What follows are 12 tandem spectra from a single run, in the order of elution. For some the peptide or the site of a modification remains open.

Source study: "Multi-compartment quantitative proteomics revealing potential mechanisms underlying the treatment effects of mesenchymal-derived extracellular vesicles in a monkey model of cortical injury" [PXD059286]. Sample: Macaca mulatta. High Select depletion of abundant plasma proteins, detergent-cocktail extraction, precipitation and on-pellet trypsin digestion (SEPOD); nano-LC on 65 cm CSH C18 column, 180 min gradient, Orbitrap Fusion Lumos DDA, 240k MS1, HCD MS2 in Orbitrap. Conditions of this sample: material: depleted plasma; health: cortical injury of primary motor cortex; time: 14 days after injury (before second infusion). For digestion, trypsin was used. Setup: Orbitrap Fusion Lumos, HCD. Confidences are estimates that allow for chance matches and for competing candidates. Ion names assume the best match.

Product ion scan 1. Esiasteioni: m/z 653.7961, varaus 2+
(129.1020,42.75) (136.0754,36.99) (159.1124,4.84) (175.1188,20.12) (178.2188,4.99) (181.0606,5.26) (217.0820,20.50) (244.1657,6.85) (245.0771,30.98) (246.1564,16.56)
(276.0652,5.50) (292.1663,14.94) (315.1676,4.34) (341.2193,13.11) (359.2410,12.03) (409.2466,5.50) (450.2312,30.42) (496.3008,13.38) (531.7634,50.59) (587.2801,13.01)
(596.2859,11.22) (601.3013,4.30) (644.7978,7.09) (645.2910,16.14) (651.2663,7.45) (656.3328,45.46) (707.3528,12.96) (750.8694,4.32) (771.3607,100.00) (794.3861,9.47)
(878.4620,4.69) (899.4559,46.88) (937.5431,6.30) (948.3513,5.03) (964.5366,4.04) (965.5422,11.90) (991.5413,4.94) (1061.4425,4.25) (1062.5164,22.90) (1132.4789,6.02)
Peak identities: 175.1188 y1 +R | 246.1564 y2 +A | 359.2410 y3 +L | 496.3008 y4 +H | 656.3328 y5 +C[Carbamidomethyl] | 771.3607 y6 +D | 899.4559 y7 +K | 450.2312 y7++ | 1062.5164 y8 +Y | 531.7634 y8++ | 596.2859 y9++ +E | 245.0771 b2 +DE | 651.2663 b5 +YKD | 948.3513 b7 +C[Carbamidomethyl]H | 1061.4425 b8 +L | 1132.4789 b9 +A | 587.2801 y9-H2O++ | 217.0820 a2 | 644.7978 precursor-H2O++ | 645.2910 precursor-NH3++ | 276.0652 internal DC[Carbamidomethyl] | 292.1663 internal YK | 136.0754 immonium Y
Peptide call: DEYKDC[Carbamidomethyl]HLAR 99%
Chemical formula: C54H83N17O19S
Cleavages seen: 9 of 9

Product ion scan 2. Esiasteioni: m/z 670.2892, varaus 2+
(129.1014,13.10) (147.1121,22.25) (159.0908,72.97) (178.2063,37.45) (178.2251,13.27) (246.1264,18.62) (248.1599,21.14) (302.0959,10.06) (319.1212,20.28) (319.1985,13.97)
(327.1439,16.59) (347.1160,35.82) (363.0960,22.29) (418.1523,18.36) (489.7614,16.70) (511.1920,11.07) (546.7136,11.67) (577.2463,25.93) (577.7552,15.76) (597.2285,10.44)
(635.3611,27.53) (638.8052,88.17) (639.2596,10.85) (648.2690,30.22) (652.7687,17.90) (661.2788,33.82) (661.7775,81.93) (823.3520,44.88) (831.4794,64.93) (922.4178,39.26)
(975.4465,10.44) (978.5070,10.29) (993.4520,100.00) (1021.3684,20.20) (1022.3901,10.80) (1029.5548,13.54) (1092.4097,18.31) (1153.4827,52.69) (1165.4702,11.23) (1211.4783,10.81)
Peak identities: 147.1121 y1 +K | 248.1599 y2 +T | 319.1985 y3 +A | 823.3520 y7 | 922.4178 y8 +V | 993.4520 y9 +A | 1153.4827 y10 +C[Carbamidomethyl] | 577.2463 y10++ | 347.1160 b2 +WC[Carbamidomethyl] | 418.1523 b3 +A | 1021.3684 b8 | 511.1920 b8++ | 1092.4097 b9 +A | 546.7136 b9++ | 597.2285 b10++ +T | 129.1014 y1-H2O | 975.4465 y9-H2O | 319.1212 a2 | 661.2788 precursor-H2O++ | 661.7775 precursor-NH3++ | 159.0908 immonium W
Peptide call: WC[Carbamidomethyl]AVSEHEATK + a sodium ion in place of a proton (+21.982 Da) (site open) 90%

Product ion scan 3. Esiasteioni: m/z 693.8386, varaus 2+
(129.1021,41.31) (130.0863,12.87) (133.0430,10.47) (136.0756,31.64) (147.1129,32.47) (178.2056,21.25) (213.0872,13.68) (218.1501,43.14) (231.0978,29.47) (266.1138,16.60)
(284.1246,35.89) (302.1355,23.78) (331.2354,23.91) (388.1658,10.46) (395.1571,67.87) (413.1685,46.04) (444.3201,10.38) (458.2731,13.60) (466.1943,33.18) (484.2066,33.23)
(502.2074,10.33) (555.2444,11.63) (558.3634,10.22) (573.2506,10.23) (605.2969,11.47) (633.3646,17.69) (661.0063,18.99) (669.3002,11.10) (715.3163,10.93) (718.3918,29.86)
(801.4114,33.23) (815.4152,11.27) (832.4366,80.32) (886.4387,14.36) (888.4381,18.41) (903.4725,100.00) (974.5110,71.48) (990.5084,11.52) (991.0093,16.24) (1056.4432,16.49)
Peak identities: 147.1129 y1 +K | 218.1501 y2 +A | 331.2354 y3 +L | 444.3201 y4 +L | 558.3634 y5 +N | 718.3918 y6 +C[Carbamidomethyl] | 832.4366 y7 +N | 903.4725 y8 +A | 974.5110 y9 +A | 284.1246 b3 +[Glu->pyro-Glu]-EAT | 413.1685 b4 +E | 484.2066 b5 +A | 555.2444 b6 +A | 1056.4432 b10 | 129.1021 y1-H2O | 130.0863 y1-NH3 | 815.4152 y7-NH3 | 886.4387 y8-NH3 | 266.1138 b3-H2O | 395.1571 b4-H2O | 466.1943 b5-H2O | 213.0872 internal TE-H2O | 231.0978 internal TE | 302.1355 internal ATE | 388.1658 internal C[Carbamidomethyl]NL | 502.2074 internal NC[Carbamidomethyl]NL | 133.0430 immonium C(cam)
Peptide call: [Glu->pyro-Glu]-EATEAANC[Carbamidomethyl]NLLAK 75%

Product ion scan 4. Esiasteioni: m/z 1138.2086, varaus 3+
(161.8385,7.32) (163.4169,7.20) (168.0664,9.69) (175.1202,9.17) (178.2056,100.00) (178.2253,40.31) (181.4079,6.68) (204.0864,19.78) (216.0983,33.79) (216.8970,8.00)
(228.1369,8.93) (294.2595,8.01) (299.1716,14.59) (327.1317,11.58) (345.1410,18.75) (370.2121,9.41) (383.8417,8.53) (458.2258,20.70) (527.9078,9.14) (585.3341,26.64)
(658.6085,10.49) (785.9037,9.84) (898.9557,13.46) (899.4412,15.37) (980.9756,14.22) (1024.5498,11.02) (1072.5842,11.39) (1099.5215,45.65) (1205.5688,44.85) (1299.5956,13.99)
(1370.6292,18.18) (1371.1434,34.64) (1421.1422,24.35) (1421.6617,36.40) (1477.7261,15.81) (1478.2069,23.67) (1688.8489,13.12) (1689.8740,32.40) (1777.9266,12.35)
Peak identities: 175.1202 y1 +R | 785.9037 y13++ | 898.9557 y15++ +PE | 1205.5688 y20++ | 1370.6292 y23++ +GSW | 1421.1422 y24++ +T | 1477.7261 y25++ +L | 216.0983 b2 +NT | 345.1410 b3 +E | 458.2258 b4 +I | 1099.5215 b10 | 327.1317 b3-H2O
Peptide call: NTEILTGSWPDHTYPEGTEAIYKC[Carbamidomethyl]RPGYR with an M+1 precursor 90%
Chemical formula: C151H223N41O48S
Cleavages seen: 10 of 28

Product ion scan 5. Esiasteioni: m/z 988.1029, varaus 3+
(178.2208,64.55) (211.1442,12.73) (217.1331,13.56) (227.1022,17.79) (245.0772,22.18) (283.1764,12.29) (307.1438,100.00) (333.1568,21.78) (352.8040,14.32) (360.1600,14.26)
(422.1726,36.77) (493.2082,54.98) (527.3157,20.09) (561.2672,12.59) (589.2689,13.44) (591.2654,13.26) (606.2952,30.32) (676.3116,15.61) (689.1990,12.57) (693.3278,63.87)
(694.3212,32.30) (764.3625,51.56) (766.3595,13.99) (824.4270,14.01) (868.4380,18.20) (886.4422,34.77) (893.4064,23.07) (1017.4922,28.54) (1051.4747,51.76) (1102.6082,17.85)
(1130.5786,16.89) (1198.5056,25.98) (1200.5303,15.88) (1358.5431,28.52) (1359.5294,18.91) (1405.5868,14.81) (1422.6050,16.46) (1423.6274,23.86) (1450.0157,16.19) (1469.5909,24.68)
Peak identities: 307.1438 y2 +C[Carbamidomethyl]K | 422.1726 y3 +D | 493.2082 y4 +A | 606.2952 y5 +L | 693.3278 y6 +S | 764.3625 y7 +A | 893.4064 y8 +E | 1051.4747 y10 +GT | 1198.5056 y11 +M[Oxidation] | 1358.5431 y12 +C[Carbamidomethyl] | 676.3116 b8 | 886.4422 b10 +PI | 1017.4922 b11 +M | 1130.5786 b12 +L | 589.2689 y5-NH3 | 1422.6050 y13-CH4SO | 1469.5909 y13-NH3 | 868.4380 b10-H2O | 211.1442 internal PI | 245.0772 internal DE | 333.1568 internal FGQ | 360.1600 internal MLD
Peptide call: AAFGQGSGPIMLDEVQC[Carbamidomethyl]M[Oxidation]GTEASLADC[Carbamidomethyl]K with an M+3 precursor 85%; AAFGQGSGPIMLDEVQ[Deamidated]C[Carbamidomethyl]M[Oxidation]GTEASLADC[Carbamidomethyl]K with an M+2 precursor 15%
Chemical formula: C121H195N33O45S4
Cleavages seen: 14 of 27

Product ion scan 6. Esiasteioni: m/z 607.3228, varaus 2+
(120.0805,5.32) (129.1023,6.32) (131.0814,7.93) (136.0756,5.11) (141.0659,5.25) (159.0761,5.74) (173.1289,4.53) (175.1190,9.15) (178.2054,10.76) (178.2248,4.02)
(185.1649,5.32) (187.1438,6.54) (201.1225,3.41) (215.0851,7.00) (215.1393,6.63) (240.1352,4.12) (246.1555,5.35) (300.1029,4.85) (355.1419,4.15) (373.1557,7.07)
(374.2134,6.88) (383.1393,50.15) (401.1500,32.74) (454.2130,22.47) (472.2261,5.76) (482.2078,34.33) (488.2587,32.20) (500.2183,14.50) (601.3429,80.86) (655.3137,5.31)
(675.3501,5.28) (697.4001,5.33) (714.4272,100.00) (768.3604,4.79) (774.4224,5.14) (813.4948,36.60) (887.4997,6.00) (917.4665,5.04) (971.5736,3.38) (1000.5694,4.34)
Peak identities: 175.1190 y1 +R | 246.1555 y2 +A | 374.2134 y3 +Q | 488.2587 y4 +N | 601.3429 y5 +L | 714.4272 y6 +I | 813.4948 y7 +V | 971.5736 y9 +GT | 300.1029 b3 +C[Pyro-carbamidomethyl]VG | 401.1500 b4 +T | 500.2183 b5 +V | 697.4001 y6-NH3 | 383.1393 b4-H2O | 482.2078 b5-H2O | 215.0851 a2 | 373.1557 a4 | 472.2261 a5 | 131.0814 internal GT-CO | 141.0659 internal GT-H2O | 159.0761 internal GT | 173.1289 internal TV-CO | 201.1225 internal TV
Peptide call: C[Pyro-carbamidomethyl]VGTVILNQAR 70%

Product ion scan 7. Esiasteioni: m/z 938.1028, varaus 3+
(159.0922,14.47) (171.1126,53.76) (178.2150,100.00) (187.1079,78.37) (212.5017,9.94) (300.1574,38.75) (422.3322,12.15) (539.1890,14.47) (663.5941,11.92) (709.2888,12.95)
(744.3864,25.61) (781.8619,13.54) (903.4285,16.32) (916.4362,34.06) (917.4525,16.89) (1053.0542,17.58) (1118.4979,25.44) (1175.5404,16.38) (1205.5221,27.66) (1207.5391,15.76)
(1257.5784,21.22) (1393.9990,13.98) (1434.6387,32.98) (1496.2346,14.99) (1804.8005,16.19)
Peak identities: 187.1079 y2 +PA | 744.3864 y7 | 916.4362 y9 +GN[Deamidated] | 1118.4979 y11 +SD | 1205.5221 y12 +S | 1434.6387 y14 +TQ | 781.8619 y15++ +K | 1175.5404 y21++ | 171.1126 b2 +VA | 300.1574 b3 +E | 709.2888 b6 +YMD | 159.0922 immonium W
Peptide call: VAEYMDWILEKTQSSDGN[Deamidated]ARMQAPA 90%
Chemical formula: C120H186N32O42S2
Cleavages seen: 11 of 24

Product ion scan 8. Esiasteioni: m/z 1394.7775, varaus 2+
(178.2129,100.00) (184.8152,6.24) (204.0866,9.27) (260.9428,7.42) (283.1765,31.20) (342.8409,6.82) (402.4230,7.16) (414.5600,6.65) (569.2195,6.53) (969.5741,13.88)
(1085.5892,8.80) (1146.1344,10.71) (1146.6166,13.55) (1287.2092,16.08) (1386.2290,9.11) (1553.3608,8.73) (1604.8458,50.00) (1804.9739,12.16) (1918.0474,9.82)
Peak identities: 1085.5892 y9 | 1604.8458 y14 | 1804.9739 y16 +TV | 1918.0474 y17 +L | 1146.1344 y20++ +PYI | 1287.2092 y23++ +PGK | 283.1765 internal PGK
Peptide call: ITPGKPYILTVPGHLDEIQLDIQAR with an M+1 precursor 90%
Chemical formula: C127H207N33O37
Cleavages seen: 6 of 24

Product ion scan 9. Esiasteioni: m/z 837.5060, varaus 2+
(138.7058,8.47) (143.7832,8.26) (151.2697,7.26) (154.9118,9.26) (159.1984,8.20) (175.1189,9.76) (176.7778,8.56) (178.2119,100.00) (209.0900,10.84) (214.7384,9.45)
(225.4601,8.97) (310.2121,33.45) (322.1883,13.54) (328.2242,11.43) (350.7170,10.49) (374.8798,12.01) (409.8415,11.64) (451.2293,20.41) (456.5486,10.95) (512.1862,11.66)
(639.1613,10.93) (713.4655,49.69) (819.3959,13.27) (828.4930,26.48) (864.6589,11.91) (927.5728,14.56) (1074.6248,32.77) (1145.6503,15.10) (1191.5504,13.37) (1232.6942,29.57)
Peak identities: 175.1189 y1 +R | 713.4655 y6 | 828.4930 y7 +D | 927.5728 y8 +V | 1074.6248 y9 +F | 1145.6503 y10 +A | 1232.6942 y11 +S | 328.2242 b3 +ITL | 310.2121 b3-H2O
Peptide call: ITLLSAFVDPKITVR with an M+1 precursor 99%
Chemical formula: C78H133N19O21
Cleavages seen: 8 of 14

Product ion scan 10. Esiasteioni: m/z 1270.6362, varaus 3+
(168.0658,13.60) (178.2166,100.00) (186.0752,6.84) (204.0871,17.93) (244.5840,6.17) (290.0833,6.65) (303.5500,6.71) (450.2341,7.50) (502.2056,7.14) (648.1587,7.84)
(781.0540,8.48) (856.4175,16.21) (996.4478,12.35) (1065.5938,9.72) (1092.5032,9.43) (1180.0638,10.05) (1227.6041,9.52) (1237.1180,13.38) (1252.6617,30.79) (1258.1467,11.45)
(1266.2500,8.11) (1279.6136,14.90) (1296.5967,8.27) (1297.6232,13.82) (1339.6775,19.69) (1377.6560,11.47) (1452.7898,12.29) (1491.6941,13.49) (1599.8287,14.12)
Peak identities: 450.2341 y4 | 856.4175 y8 | 1252.6617 y12 | 1339.6775 y13 +S | 1599.8287 y15 +FL | 996.4478 b8 | 1092.5032 b9-NH3
Peptide call: FATTFYQHLADSKNDKDNIFLSPLSVSTAFAMTK with an M+1 precursor 55%

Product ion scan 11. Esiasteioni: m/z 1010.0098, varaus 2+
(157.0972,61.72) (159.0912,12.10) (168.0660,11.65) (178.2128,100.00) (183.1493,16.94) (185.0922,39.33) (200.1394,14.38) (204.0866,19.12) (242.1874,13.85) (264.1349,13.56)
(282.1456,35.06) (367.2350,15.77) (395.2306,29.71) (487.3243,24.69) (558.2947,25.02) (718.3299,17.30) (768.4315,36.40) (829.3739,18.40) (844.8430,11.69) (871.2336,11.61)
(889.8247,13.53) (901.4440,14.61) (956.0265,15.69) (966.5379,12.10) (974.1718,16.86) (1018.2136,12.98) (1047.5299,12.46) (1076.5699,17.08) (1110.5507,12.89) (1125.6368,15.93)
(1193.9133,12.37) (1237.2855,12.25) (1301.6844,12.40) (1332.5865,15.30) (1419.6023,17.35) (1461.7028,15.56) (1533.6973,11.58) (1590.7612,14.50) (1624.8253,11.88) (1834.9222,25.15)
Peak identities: 487.3243 y4 | 1301.6844 y12 | 1461.7028 y13 +C[Carbamidomethyl] | 1834.9222 y16 +PLY | 185.0922 b2 +SP | 282.1456 b3 +P | 395.2306 b4 +L | 558.2947 b5 +Y | 718.3299 b6 +C[Carbamidomethyl] | 1419.6023 b13 | 264.1349 b3-H2O | 157.0972 a2 | 367.2350 a4
Peptide call: SPPLYC[Carbamidomethyl]GSEIDAELKNIL 90%
Chemical formula: C89H143N21O30S
Cleavages seen: 7 of 17
Protein: Vitamin D-binding protein (GC, G7MT44)

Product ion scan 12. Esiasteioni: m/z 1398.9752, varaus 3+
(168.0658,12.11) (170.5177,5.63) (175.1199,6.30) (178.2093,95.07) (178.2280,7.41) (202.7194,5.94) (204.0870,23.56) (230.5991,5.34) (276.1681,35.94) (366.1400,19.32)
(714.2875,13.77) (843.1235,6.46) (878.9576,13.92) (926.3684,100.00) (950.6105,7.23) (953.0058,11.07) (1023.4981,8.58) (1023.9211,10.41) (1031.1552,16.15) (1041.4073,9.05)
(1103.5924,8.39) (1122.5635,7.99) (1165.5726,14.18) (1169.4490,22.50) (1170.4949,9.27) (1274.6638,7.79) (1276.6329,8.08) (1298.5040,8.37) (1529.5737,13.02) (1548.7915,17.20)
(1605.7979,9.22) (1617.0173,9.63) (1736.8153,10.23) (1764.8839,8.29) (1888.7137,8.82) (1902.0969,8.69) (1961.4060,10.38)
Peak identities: 175.1199 y1 +R | 714.2875 y5 | 926.3684 y7 +PD | 1041.4073 y8 +D | 1169.4490 y10 +GA | 1298.5040 y11 +E | 1529.5737 y13 +C[Carbamidomethyl]A | 276.1681 b2 +KF | 1548.7915 b14 | 953.0058 b17++ +KEV
Peptide call: KFPSGTFEQVSQLVKEVVSLTEAC[Carbamidomethyl]C[Carbamidomethyl]AEGADPDC[Carbamidomethyl]YDTR with an M+1 precursor 90%
Chemical formula: C178H277N47O64S3
Cleavages seen: 10 of 36
Protein: Vitamin D-binding protein (GC, F6WR51)